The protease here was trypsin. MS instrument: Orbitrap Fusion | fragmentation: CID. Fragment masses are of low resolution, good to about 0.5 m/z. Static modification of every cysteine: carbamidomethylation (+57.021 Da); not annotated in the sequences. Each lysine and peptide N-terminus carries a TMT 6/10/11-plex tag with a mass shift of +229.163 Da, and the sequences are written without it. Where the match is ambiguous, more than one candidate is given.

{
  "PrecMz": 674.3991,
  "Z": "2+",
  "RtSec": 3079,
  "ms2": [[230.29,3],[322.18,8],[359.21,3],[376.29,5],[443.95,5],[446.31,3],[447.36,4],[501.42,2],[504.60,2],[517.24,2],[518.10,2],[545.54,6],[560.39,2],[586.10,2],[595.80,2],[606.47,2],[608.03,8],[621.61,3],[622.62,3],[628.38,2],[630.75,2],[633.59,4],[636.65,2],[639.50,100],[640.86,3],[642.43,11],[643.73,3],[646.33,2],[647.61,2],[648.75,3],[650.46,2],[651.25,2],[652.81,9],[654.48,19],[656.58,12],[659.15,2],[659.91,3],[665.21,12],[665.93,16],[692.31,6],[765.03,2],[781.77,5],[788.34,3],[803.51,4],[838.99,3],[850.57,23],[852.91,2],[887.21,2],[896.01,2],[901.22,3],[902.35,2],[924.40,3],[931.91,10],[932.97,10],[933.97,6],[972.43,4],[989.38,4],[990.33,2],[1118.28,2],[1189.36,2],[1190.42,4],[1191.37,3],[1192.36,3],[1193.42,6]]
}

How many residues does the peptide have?
The peptide has 8 residues.

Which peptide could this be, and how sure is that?
ESVENLAK
Confidence: firm

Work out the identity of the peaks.
376.29 y1 +K, 447.36 y2 +A, 560.39 y3 +L, 803.51 y5 +EN, 446.31 b2 +ES, 788.34 b5 +VEN, 646.33 a4, 656.58 b4-H2O or y4-H2O, 665.21 parent-H2O++

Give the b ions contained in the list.
b2 and b5.

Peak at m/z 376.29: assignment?
m/z 376.29 corresponds to y1, i.e. the last residue (K), charge 1+.